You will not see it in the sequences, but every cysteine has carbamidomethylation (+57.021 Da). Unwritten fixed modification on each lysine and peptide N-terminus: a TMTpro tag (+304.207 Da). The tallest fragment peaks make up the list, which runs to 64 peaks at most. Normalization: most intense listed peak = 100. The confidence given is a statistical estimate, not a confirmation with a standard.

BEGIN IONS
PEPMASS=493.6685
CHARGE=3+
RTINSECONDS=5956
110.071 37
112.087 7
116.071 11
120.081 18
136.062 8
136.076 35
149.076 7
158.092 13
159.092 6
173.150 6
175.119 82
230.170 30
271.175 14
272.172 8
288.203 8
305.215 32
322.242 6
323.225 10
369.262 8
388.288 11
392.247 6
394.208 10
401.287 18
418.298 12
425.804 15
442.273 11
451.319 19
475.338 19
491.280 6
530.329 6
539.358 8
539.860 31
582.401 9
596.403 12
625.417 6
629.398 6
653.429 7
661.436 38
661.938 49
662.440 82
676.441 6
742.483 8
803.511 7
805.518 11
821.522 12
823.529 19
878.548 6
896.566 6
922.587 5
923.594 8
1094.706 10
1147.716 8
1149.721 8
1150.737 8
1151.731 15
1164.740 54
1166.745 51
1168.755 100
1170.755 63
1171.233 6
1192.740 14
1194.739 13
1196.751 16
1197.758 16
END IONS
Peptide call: KLVELLR
Posterior probability: 90%
Close rivals: KLVEILR [5%]
PTMs: only the fixed ones
Calculated monoisotopic mass: 1477.9841 Da
Bond coverage: 6 of 6
Neutral mass: 1477.984 Da
Order not fixed by the main ion series: none
Peak assignments, assuming the first: immonium R-17 (112.087), y1-17 (158.092), y1 (175.119), y2-17 (271.175), y2 (288.203), cleaved tag (305.215), b1(2+) (369.262), y3 (401.287), b2(2+) (425.804), b3(2+) (475.338), y4 (530.329), b4(2+) (539.860), b5(2+) (596.403), y5 (629.398), y6 (742.483)

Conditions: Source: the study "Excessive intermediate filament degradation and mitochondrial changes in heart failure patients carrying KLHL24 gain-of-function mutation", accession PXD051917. Species: Homo sapiens. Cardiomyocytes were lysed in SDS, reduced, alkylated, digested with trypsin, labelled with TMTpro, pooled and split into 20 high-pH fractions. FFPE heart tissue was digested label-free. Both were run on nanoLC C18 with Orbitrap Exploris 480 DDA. Proteins were subjected to digestion with trypsin. Spectra were acquired by HCD fragmentation; the instrument was Orbitrap Exploris 480.